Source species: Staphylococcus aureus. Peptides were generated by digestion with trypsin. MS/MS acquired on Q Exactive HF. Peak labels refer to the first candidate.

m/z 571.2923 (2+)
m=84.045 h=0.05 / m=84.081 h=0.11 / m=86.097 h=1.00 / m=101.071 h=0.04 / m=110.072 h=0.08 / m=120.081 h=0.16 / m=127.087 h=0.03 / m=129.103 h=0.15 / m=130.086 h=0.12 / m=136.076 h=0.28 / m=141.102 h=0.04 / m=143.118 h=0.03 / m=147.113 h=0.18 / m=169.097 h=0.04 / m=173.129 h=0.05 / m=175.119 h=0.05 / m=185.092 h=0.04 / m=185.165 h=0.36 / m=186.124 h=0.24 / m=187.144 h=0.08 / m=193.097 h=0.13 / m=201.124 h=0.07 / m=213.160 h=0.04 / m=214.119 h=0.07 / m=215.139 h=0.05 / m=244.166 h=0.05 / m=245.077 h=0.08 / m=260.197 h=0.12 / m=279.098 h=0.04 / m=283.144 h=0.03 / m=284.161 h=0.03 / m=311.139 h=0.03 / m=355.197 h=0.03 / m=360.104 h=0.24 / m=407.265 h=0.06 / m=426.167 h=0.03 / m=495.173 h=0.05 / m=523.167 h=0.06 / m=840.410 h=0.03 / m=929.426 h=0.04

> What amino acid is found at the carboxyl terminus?
It is lysine (K).

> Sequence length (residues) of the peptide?
Residue count: 9.

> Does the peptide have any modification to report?
None.

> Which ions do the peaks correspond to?
mz,ion
84.05,imm(E-H2O)
84.08,imm(K-NH3)
86.10,imm(L/I)
120.08,imm(F)
129.10,y1-H2O
130.09,y1-NH3
136.08,imm(Y)
147.11,y1
185.17,a2
213.16,b2
245.08,DE internal
260.20,y2
279.10,DY internal
283.14,YF-CO internal
311.14,YF internal
360.10,DED internal
407.27,y3
426.17,DYF internal
523.17,DEDY internal
929.43,y7

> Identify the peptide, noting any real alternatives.
IVDEDYFLK
Estimated confidence: 0.99
Other contenders: -

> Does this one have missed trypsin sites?
Count: 0.

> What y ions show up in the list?
y1, y2, y3 and y7.

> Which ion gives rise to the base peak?
m/z 86.097: imm(L/I), the immonium ion of leucine or isoleucine.

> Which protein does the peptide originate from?
Trehalose operon repressor (TMSFP482_04180, A0A5S9ET84), residues 141 to 149; it is shared, with other genes numbering 4.